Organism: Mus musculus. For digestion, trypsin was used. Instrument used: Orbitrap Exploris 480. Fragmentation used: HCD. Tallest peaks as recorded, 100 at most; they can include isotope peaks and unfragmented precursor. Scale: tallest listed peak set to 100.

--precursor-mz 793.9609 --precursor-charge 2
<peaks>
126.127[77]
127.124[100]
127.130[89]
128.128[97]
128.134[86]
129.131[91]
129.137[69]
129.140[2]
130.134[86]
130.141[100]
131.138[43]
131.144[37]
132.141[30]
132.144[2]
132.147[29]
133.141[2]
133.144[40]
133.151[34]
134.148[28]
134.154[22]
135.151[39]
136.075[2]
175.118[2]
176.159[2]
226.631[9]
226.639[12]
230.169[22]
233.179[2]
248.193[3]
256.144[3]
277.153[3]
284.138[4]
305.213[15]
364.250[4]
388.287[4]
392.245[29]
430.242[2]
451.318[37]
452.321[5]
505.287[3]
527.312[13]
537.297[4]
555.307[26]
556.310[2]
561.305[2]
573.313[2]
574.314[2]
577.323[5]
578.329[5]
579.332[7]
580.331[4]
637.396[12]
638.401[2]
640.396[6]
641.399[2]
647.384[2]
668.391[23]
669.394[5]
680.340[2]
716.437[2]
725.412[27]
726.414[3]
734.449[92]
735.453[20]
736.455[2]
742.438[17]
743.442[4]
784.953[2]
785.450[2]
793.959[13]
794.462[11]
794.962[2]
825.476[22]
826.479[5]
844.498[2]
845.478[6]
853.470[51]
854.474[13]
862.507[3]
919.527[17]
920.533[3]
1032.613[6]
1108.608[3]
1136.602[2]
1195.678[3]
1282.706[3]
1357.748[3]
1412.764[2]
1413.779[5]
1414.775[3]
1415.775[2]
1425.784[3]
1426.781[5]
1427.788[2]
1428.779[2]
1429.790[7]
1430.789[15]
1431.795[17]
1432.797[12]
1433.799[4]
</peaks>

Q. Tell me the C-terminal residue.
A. K (lysine).

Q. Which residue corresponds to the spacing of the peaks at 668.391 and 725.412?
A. The step is 57.021; glycine (G) has residue mass 57.021 and matches it.

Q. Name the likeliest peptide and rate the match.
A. (+304.21)-SYLGQPWK(+304.21)
Match confidence: 99%

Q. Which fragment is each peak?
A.
| m/z | ion |
|---|---|
| 130.14 | reporter ion |
| 127.12 | reporter ion |
| 128.13 | reporter ion |
| 734.45 | y3 |
| 129.13 | reporter ion |
| 127.13 | reporter ion |
| 130.13 | reporter ion |
| 128.13 | reporter ion |
| 126.13 | reporter ion |
| 129.14 | reporter ion |
| 853.47 | b5 |
| 131.14 | reporter ion |
| 133.14 | reporter ion |
| 135.15 | reporter ion |
| 451.32 | y1 |
| 131.14 | reporter ion |
| 133.15 | reporter ion |
| 132.14 | reporter ion |
| 132.15 | reporter ion |
| 392.25 | b1 |
| 134.15 | reporter ion |
| 725.41 | b4 |
| 555.31 | b2 |
| 668.39 | b3 |
| 825.48 | a5 |
| 134.15 | reporter ion |
| 735.45 | y3 isotope |
| 919.53 | y5 |
| 305.21 | intact tag |
| 527.31 | a2 |
| 854.47 | b5 isotope |
| 793.96 | precursor++ |
| 637.40 | y2 |
| 794.46 | precursor++ isotope |
| 640.40 | a3 |
| 845.48 | y4-NH3 |
| 1032.61 | y6 |
| 826.48 | a5 isotope |
| 452.32 | y1 isotope |
| 669.39 | b3 isotope |
| 364.25 | a1 |
| 284.14 | int. PW |
| 537.30 | b2-H2O |
| 920.53 | y5 isotope |
| 1108.61 | a7 |
| 256.14 | int. PW-CO |
| 1195.68 | y7 |
| 277.15 | int. YL |
| 726.41 | b4 isotope |
| 862.51 | y4 |
| 132.14 | reporter ion |
| 1136.60 | b7 |
| 641.40 | a3 isotope |
| 133.14 | reporter ion |
| 556.31 | b2 isotope |
| 736.46 | y3 2nd isotope |
| 129.14 | reporter ion |
| 844.50 | y4-H2O |
| 794.96 | precursor++ 2nd isotope |
| 136.08 | imm Y |
| 638.40 | y2 isotope |
| 785.45 | precursor-NH3++ |
| 716.44 | y3-H2O |
| 784.95 | precursor-H2O++ |

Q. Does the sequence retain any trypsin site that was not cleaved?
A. Zero missed sites.

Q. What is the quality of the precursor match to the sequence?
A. The calculated m/z is 793.9630, so the error is -2.6 ppm.

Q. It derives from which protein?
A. Serine/threonine-protein kinase SBK2 (Sbk2, P0C5K1), residues 323 to 330.